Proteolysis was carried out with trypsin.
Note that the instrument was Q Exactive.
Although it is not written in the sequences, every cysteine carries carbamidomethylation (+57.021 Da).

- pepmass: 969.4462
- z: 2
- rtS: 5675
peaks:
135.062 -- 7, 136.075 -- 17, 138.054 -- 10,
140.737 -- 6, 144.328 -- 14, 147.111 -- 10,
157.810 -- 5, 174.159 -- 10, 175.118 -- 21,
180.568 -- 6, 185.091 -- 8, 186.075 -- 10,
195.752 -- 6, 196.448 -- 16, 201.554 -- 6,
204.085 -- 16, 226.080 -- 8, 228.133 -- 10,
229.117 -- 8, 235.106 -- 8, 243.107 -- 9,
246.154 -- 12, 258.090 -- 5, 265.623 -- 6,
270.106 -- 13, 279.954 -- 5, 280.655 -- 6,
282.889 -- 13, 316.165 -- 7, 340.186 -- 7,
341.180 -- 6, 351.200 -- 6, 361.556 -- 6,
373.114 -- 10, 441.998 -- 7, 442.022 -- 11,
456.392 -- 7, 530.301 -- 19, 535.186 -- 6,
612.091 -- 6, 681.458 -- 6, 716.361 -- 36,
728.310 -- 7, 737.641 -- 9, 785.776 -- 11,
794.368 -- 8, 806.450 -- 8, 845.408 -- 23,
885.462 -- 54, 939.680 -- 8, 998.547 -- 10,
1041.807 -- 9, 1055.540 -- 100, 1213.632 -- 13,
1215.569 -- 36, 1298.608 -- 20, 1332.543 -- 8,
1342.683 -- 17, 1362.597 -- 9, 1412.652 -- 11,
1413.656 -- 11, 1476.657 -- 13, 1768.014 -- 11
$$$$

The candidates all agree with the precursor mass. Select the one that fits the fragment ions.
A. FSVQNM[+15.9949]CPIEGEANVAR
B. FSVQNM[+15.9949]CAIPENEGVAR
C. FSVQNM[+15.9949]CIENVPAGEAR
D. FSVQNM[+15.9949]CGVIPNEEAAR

Choose A, FSVQNM[+15.9949]CPIEGEANVAR. How many b and y ions match? 10 for A, 7 for B, 7 for C and 7 for D.

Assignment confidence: almost certain, 99%
Fragment annotation: y10 (1055.540), y11 (1215.569), y7 (716.361), y8 (845.408), y1 (175.118), y12-CH4SO (1298.608), y5 (530.301), y13 (1476.657), y2 (246.154), y13-CH4SO 13C (1413.656), y13-CH4SO (1412.652), y12 (1362.597), b2 (235.106), internal PIE (340.186), b3-H2O (316.165)